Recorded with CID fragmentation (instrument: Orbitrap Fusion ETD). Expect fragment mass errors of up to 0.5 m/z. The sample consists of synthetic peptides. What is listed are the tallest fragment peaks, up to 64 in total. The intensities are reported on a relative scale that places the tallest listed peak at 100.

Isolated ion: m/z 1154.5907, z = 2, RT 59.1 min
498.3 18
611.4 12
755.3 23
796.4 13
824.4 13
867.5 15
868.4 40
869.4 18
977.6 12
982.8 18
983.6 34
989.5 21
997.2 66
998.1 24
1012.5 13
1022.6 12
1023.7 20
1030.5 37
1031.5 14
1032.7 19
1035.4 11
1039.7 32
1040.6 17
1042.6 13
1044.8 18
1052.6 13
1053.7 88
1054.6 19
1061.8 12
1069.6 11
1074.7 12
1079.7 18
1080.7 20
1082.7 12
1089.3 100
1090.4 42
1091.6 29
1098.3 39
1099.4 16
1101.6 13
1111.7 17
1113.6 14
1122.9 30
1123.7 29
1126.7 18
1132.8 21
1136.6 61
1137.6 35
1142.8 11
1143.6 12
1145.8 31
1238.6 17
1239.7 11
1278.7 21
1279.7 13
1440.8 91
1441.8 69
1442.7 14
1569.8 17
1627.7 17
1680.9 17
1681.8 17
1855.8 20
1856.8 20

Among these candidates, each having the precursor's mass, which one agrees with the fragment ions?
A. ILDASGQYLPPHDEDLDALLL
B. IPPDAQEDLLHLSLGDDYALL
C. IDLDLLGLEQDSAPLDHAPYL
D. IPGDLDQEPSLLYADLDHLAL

Candidate D: IPGDLDQEPSLLYADLDHLAL.

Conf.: 0.99
Interpreted peaks: [(1089.3, "b(20) 2+ or y(20)-H2O 2+"), (1440.8, "y(13)"), (1053.7, "b(19) 2+"), (997.2, "b(18) 2+"), (868.4, "b(8)"), (1098.3, "y(20) 2+"), (1030.5, "y(9)"), (1145.8, "prec-H2O 2+"), (1278.7, "b(12)"), (1855.8, "b(17)"), (1856.8, "b(17) M+1"), (869.4, "b(8) M+1"), (1680.9, "y(15)-NH3"), (1569.8, "y(14)"), (1627.7, "b(15)"), (1681.8, "y(15)-NH3 M+1"), (867.5, "y(8)"), (1031.5, "y(9) M+1"), (1012.5, "y(9)-H2O"), (1279.7, "b(12) M+1"), (1052.6, "b(10)"), (796.4, "y(7)"), (1143.6, "y(10)"), (611.4, "b(6)"), (1035.4, "b(10)-NH3")]